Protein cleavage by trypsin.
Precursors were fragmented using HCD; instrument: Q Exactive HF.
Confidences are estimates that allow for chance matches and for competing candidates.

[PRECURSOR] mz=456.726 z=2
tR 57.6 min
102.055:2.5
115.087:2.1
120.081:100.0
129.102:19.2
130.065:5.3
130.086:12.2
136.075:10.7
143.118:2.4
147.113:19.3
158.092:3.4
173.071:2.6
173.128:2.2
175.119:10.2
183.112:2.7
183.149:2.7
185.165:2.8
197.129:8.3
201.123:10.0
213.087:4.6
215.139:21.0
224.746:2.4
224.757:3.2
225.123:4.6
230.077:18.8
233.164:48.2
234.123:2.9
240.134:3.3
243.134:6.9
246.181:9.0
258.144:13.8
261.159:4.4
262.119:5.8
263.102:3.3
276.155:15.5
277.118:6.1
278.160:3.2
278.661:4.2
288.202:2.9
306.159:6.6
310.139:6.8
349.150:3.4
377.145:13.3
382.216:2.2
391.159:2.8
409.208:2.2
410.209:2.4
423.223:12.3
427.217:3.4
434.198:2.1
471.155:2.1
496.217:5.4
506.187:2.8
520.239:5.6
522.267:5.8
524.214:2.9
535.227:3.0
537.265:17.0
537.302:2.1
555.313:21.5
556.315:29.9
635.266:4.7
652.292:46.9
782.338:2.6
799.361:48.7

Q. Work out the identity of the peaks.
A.
147.113,y1
276.155,y2
423.223,y3
537.265,y4
652.292,y5
799.361,y6
261.159,b2
129.102,y1-18
130.086,y1-17
258.144,y2-18
520.239,y4-17
635.266,y5-17
782.338,y6-17
233.164,a2
230.077,int. DN
234.123,int. NF-28
262.119,int. NF
263.102,int. FD
277.118,int. FE
377.145,int. FDN
391.159,int. NFE
506.187,int. DNFE
524.214,int. FDNF
102.055,immonium E
120.081,immonium F

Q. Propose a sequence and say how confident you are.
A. LFDNFEK
Match confidence: very high
Could also be: none in contention